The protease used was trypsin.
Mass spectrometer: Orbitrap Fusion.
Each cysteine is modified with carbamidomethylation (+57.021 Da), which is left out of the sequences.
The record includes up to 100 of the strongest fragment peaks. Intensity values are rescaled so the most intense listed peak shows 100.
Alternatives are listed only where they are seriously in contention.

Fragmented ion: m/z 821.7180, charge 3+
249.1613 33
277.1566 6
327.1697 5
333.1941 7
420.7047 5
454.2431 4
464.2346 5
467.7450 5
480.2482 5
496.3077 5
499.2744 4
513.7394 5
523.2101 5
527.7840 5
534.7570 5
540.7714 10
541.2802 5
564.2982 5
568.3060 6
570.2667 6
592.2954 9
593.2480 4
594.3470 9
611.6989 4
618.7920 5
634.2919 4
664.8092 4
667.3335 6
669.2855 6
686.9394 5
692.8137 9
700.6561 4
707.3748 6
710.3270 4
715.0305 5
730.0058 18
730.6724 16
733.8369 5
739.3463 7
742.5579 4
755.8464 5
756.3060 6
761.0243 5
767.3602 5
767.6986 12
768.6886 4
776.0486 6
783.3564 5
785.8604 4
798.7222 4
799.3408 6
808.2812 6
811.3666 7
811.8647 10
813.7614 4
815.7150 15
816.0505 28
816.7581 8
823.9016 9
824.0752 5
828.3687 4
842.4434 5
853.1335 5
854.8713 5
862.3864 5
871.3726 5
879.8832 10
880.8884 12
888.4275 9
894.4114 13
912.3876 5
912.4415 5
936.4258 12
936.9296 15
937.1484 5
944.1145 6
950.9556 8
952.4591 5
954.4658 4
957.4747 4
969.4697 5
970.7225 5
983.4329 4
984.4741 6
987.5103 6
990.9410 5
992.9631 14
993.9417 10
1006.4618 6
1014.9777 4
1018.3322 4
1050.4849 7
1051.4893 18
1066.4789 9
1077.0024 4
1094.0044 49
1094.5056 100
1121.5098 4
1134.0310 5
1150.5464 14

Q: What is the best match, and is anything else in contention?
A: YLSDILHTHMDYDEHLFWK
Probability correct: 99%

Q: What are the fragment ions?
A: 1094.51 [y17^2+i], 1094.00 [y17^2], 249.16 [a2], 816.05 [parent-17^3], 936.93 [y14^2+i], 815.72 [parent-18^3], 1150.55 [y18^2], 992.96 [y15^2], 767.70 [y18^3+i], 936.43 [y14^2], 879.88 [y13^2], 811.86 [y12^2+i], 540.77 [b9^2], 592.30 [b5], 811.37 [y12^2], 333.19 [y2], 1050.48 [y16^2], 277.16 [b2], 984.47 [y15-17^2], 767.36 [y18^3], 842.44 [b7], 871.37 [y13-17^2], 983.43 [b16-18^2], 700.66 [y16^3]